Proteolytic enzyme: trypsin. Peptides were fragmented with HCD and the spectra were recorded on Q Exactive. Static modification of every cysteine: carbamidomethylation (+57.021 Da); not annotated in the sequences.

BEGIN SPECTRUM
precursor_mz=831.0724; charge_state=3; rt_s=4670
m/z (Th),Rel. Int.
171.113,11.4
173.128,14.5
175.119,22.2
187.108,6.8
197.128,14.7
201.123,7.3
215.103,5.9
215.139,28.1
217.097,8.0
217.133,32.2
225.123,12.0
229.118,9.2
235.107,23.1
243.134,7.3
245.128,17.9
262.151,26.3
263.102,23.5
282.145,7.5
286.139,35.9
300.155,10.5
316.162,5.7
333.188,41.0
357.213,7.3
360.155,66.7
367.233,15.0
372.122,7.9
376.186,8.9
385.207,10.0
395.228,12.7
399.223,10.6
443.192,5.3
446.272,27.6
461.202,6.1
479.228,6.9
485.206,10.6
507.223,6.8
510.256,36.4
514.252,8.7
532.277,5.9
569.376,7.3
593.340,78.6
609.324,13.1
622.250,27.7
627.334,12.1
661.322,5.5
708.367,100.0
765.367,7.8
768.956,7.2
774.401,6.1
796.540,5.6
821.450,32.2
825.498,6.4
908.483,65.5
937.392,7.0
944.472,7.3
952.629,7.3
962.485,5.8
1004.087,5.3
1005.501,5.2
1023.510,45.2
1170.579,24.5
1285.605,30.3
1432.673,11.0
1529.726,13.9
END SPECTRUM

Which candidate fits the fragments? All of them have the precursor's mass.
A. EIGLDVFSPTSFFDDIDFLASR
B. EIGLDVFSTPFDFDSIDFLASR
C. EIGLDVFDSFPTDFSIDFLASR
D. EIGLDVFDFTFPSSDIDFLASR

B. Matched ions (b and y): 12 for A, 19 for B, 13 for C and 12 for D.

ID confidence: confident, 99%
Peak identities: 171.113: internal IG | 173.128: internal SI-28 | 175.119: y1 | 187.108: internal DV-28 | 201.123: internal SI | 215.103: internal DV | 215.139: a2 | 217.097: internal FS-18 | 225.123: b2-18 | 229.118: internal LD | 235.107: internal FS | 243.134: b2 | 245.128: y2-17 | 262.151: y2 | 263.102: internal FD | 282.145: b3-18 | 286.139: internal GLD | 300.155: b3 | 316.162: y3-17 | 333.188: y3 | 360.155: internal PFD | 376.186: internal IDF | 385.207: internal GLDV | 395.228: b4-18 | 399.223: internal IGLD | 446.272: y4 | 461.202: internal TPFD | 507.223: internal PFDF | 510.256: b5-18 | 593.340: y5 | 609.324: b6-18 | 622.250: internal PFDFD | 627.334: b6 | 708.367: y6 | 765.367: y13(2+) | 774.401: b7 | 821.450: y7 | 908.483: y8 | 944.472: b9-18 | 962.485: b9 | 1005.501: y9-18 | 1023.510: y9 | 1170.579: y10 | 1285.605: y11 | 1432.673: y12 | 1529.726: y13